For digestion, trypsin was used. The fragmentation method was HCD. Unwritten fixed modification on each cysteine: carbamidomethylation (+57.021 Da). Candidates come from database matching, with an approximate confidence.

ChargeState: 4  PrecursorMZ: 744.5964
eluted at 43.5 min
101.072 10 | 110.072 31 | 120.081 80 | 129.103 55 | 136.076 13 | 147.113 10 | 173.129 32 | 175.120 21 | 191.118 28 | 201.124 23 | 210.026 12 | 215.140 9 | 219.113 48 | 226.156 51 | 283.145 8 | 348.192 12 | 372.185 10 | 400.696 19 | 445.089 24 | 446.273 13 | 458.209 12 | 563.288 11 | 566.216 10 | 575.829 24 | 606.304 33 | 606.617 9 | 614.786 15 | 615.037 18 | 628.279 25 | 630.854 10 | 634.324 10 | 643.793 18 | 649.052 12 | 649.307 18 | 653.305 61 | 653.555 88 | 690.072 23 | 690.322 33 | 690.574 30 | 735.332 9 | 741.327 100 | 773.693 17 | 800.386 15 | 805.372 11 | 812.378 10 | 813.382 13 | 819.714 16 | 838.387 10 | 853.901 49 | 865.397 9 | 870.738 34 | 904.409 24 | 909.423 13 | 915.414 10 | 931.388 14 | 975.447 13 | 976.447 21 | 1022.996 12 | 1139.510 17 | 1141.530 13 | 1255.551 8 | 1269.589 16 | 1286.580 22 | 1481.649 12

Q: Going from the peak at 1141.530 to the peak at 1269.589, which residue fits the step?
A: Difference 128.059, in line with glutamine (Q) (residue mass 128.059).

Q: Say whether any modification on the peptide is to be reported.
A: None.

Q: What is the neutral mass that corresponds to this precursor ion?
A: Subtract 1.00728 from the m/z and multiply the result by 4: 2974.356 Da.

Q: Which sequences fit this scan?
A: {"AFFPGHGGCPLQPKPEGPGEDGHCATVR": "secure, 99%"}

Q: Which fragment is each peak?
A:
741.327: y14^2+
653.555: y25^4+ isotope
120.081: imm(F)
653.305: y25^4+
226.156: internal PK
853.901: y16^2+
219.113: b2
870.738: y25^3+
606.304: y5
690.322: y26^4+ isotope
173.129: internal TV-CO
110.072: imm(H)
690.574: y26^4+ 2nd isotope
191.118: a2
628.279: y12^2+
201.124: internal TV
690.072: y26^4+
175.120: y1
400.696: y7^2+
773.693: y22^3+
1269.589: b12
800.386: y7
931.388: b9
909.423: y17-NH3^2+
446.273: y4
1141.530: b11
458.209: y8^2+
1022.996: y19^2+
1481.649: y14
805.372: y15^2+
101.072: imm(Q)
838.387: y24^3+
915.414: y8
372.185: y6^2+
566.216: internal PGHGGC
1255.551: y12